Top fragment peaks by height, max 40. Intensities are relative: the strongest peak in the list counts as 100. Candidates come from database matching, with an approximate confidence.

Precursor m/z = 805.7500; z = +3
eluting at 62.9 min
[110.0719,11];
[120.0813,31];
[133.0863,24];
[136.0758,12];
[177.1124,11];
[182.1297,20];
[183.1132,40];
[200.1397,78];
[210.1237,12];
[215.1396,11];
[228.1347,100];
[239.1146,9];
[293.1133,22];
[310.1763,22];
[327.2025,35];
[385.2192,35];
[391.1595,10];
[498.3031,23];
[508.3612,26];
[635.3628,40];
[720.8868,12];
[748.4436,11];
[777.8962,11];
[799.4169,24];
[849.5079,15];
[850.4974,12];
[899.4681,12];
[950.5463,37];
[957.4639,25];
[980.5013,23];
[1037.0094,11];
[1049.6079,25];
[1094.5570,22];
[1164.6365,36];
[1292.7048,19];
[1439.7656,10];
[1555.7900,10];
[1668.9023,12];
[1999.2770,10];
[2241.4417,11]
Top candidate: QVVQYEIDFQDVTTLHITHK with an M+1 precursor
Confidence: highly likely
Alternatives: QVVQ(+0.98)YEIDFQDVTTLHITHK (less likely)
Calculated monoisotopic mass: 2413.2278 Da; Bonds covered: 13 of 19; Precursor neutral mass: 2414.228 Da (M+1 peak); Order not shown by the fragments: Q1-V2, Y5-I7, T18-K20
Identified fragments for the first candidate:
110.0719  imm. H
120.0813  imm. F
136.0758  imm. Y
200.1397  a2
210.1237  b2-H2O
215.1396  int TL
228.1347  b2
239.1146  int TH
293.1133  int YE
310.1763  b3-NH3
327.2025  b3
385.2192  y3
391.1595  int DFQ
498.3031  y4
635.3628  y5
748.4436  y6
777.8962  y13²⁺
799.4169  parent-H2O³⁺
950.5463  y8
957.4639  b8-H2O
980.5013  y16²⁺
1049.6079  y9
1164.6365  y10
1292.7048  y11
1439.7656  y12

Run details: Derived from Homo sapiens. Digestion enzyme: trypsin. For these spectra the fragmentation method was HCD.